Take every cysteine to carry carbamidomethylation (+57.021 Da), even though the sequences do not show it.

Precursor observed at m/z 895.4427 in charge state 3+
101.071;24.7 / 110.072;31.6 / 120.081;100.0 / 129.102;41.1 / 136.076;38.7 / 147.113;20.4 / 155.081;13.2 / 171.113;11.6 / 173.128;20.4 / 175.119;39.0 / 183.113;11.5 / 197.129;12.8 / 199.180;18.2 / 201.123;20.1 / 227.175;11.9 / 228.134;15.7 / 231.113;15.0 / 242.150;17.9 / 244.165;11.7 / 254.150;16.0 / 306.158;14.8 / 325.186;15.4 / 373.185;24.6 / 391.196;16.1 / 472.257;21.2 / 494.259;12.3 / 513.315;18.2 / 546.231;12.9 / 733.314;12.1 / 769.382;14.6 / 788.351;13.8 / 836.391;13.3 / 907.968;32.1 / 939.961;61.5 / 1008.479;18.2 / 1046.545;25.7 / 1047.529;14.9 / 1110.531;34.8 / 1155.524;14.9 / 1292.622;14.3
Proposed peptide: AAFTVSLDPGPLEQFPHSM(+15.99)EPQLR selected as M+1
Match confidence: 0.60
Next best: none close
Measured neutral mass: 2683.306 Da (M+1 peak)
Peaks accounted for:
- immonium F, 120.081
- y16++, 939.961
- y1+, 175.119
- y9+, 1110.531
- immonium H, 110.072
- immonium Q, 101.071
- b4-H2O+, 373.185
- b5-H2O+, 472.257
- y4+, 513.315
- b4+, 391.196
- int. PGPLE, 494.259

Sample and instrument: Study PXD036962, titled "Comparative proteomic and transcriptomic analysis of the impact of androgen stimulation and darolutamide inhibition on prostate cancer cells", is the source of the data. The sample was prepared from Homo sapiens. Experimental condition: strain: VCaP; material: prostate cancer cell line. Digestion: trypsin. The measurements used Q Exactive Plus as the mass spectrometer and HCD for fragmentation.